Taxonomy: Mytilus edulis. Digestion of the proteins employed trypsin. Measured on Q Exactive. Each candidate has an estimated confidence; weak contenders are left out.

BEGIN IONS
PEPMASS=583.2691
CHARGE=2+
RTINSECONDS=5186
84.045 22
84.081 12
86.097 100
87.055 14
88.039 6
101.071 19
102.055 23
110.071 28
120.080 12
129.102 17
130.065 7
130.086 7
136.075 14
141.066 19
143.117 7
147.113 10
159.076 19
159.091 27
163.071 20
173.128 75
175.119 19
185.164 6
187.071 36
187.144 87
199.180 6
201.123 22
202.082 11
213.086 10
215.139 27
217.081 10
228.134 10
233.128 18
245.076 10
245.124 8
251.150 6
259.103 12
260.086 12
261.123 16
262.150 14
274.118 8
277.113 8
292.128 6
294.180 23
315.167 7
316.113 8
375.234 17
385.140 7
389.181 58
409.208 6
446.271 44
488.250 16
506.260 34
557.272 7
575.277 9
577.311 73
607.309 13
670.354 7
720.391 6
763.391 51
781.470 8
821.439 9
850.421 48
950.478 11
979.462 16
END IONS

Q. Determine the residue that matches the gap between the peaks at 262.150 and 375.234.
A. The distance between the peaks is 113.084, which fits the residue mass of leucine or isoleucine (L/I), 113.084.

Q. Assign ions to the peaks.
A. y1 +R at 175.119; y2 +S at 262.150; y3 +L at 375.234; y4 +A at 446.271; y5 +M at 577.311; y6 +W at 763.391; y7 +S at 850.421; y8 +E at 979.462; b2 +AD at 187.071; b3 +E at 316.113; y2-NH3 at 245.124; a2 at 159.076; immonium E-H2O at 84.045; immonium L/I at 86.097; immonium D at 88.039; immonium E at 102.055; immonium W at 159.091

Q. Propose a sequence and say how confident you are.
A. ADESWMALSR
How sure: 99%

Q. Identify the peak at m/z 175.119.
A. Identity of m/z 175.119: y1 - the last residue (R), charge 1+.